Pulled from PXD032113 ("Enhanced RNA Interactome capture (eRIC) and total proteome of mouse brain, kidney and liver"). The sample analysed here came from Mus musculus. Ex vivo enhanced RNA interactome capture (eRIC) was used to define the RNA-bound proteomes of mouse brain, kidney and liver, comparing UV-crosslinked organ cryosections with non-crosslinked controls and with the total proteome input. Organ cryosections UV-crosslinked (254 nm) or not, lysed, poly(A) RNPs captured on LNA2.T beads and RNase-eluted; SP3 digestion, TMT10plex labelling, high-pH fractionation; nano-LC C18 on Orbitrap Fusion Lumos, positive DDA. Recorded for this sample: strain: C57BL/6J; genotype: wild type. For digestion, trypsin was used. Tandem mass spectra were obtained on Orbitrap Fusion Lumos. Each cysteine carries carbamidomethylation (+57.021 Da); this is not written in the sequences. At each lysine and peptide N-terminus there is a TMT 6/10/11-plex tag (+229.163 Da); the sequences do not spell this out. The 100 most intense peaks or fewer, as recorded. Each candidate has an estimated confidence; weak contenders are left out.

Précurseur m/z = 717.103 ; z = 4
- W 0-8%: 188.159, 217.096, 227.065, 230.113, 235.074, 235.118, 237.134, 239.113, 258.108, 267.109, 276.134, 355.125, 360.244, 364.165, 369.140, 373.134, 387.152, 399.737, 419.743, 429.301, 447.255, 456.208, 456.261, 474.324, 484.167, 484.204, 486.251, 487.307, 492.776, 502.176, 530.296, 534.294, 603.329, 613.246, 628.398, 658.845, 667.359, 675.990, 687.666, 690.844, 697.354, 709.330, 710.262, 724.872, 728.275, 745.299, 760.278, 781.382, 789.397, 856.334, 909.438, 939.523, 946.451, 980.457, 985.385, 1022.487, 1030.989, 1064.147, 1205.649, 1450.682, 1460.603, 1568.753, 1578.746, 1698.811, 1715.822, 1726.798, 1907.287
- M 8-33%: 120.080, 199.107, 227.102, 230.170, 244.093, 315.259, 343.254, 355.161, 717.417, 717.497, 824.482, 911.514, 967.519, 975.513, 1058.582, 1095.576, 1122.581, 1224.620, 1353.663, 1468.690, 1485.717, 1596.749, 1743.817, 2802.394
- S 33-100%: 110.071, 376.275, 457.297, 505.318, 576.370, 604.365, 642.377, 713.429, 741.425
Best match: LNFHPEQEEDQFFSM(+15.99)VHEK 0.99
Mods: oxidation on M15; Elemental formula: C123[13C]8H191N29[15N]2O39S; Calculated mass: 2864.3845 Da; Share of listed intensity explained: 83%; Cleavages seen: 16 of 18; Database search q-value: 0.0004; From protein: FAST kinase domain-containing protein 4 (Tbrg4, Q91YM4); Observed mass: 2864.383 Da; Residues the ladder does not order: S14-V16
Fragment annotation:
* 110.071 = immonium H
* 120.080 = immonium F
* 199.107 = PE-28 internal
* 227.102 = PE internal
* 230.113 = EQ-28 internal
* 230.170 = cleaved tag
* 235.074 = SM(+15.99) internal
* 235.118 = HP internal
* 237.134 = VH internal
* 239.113 = HE-28 internal
* 244.093 = DQ internal
* 258.108 = EQ internal
* 267.109 = HE internal
* 276.134 = QF internal
* 315.259 = a1
* 343.254 = b1
* 355.125 = EDQ-18 internal
* 355.161 = PEQ internal
* 369.140 = EQE-18 internal
* 373.134 = EDQ internal
* 376.275 = y1
* 387.152 = EQE internal
* 419.743 = b5(2+)
* 429.301 = a2
* 457.297 = b2
* 484.204 = PEQE internal
* 487.307 = y2-18
* 502.176 = QEED internal
* 505.318 = y2
* 576.370 = a3
* 604.365 = b3
* 613.246 = PEQEE internal
* 642.377 = y3
* 690.844 = y9-17(2+)
* 713.429 = a4
* 728.275 = PEQEED internal
* 741.425 = b4
* 824.482 = y5-64
* 911.514 = y6-64
* 939.523 = a6
* 967.519 = b6
* 975.513 = y6
* 980.457 = b14-18(2+)
* 1058.582 = y7-64
* 1095.576 = b7
* 1122.581 = y7
* 1205.649 = y8-64
* 1224.620 = b8
* 1353.663 = b9
* 1450.682 = b10-18
* 1468.690 = b10
* 1568.753 = a11
* 1578.746 = b11-18
* 1596.749 = b11
* 1715.822 = a12
* 1726.798 = b12-17
* 1743.817 = b12